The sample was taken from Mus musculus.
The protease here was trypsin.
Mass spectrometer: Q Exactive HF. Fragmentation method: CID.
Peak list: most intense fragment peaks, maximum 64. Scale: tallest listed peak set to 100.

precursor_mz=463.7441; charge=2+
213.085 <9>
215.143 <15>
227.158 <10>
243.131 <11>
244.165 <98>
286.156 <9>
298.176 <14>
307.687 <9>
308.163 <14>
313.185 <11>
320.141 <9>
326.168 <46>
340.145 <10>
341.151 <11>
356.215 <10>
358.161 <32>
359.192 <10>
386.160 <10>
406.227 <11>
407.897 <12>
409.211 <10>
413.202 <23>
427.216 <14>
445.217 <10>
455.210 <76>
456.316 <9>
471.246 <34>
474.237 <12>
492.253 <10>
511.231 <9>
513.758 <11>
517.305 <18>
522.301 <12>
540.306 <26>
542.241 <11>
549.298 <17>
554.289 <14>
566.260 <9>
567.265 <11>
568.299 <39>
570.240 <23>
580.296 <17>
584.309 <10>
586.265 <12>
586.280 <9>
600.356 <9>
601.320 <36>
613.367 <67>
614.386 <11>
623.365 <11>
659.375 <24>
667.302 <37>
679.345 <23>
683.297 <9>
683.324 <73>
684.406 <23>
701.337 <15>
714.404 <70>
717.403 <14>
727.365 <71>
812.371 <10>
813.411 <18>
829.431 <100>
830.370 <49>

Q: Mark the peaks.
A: [(213.085, "b2"), (244.165, "y2"), (298.176, "a3"), (308.163, "b3-H2O"), (326.168, "b3"), (356.215, "int LEL"), (358.161, "int DLE"), (359.192, "y3"), (427.216, "a4"), (455.210, "b4"), (471.246, "int DLEL"), (540.306, "a5"), (568.299, "b5"), (601.320, "y5"), (683.324, "b6"), (714.404, "y6"), (829.431, "y7")]

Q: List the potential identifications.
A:
  PDLELDPK: confident

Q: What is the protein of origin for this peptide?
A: 182 kDa tankyrase-1-binding protein (Tnks1bp1, P58871), residues 1362 to 1369.

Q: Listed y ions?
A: y2, y3, y5, y6 and y7.

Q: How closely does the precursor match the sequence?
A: From the calculated m/z, 463.7451, an error of -2.2 ppm follows.

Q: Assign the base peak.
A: m/z 829.431 represents y7, namely the last 7 residues (DLELDPK), charge 1+.